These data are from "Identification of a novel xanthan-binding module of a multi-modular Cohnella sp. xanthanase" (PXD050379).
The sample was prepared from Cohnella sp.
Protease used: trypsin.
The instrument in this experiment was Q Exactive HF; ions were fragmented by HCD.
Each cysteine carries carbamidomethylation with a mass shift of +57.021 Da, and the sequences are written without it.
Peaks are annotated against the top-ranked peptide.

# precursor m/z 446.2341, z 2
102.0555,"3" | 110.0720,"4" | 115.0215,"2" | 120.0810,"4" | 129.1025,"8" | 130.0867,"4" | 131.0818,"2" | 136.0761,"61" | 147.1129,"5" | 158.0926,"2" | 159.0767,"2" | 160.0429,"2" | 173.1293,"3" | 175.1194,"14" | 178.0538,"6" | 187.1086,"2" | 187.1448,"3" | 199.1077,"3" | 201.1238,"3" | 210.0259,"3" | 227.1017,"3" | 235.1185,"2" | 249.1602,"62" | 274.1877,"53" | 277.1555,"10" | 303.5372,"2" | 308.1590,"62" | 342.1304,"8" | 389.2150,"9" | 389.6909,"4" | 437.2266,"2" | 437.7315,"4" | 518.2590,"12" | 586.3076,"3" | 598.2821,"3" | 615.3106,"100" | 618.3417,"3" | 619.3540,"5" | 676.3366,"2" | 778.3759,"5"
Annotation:
175.1194,y_1
274.1877,y_2
389.2150,y_3
518.2590,y_4
615.3106,y_5
308.1590,y_5^2
778.3759,y_6
389.6909,y_6^2
277.1555,b_2
158.0926,y_1-17
598.2821,y_5-17
249.1602,a_2
437.2266,precursor-18^2
199.1077,int. PE-28
227.1017,int. PE
342.1304,int. PED
102.0555,E immonium
136.0761,Y immonium
Top candidate: IYPEDVR (prob. 99%)
Elemental formula: C40H62N10O13; Theoretical neutral mass: 890.4498 Da; Precursor mass error: +4.3 ppm; Intensity explained: 85%; Bonds covered: 6 of 6; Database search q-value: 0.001; Source protein: Dihydrolipoyllysine-residue succinyltransferase component of 2-oxoglutarate dehydrogenase complex (odhB, A0ABT6TBZ3); Observed mass: 890.454 Da; Order taken from the database: none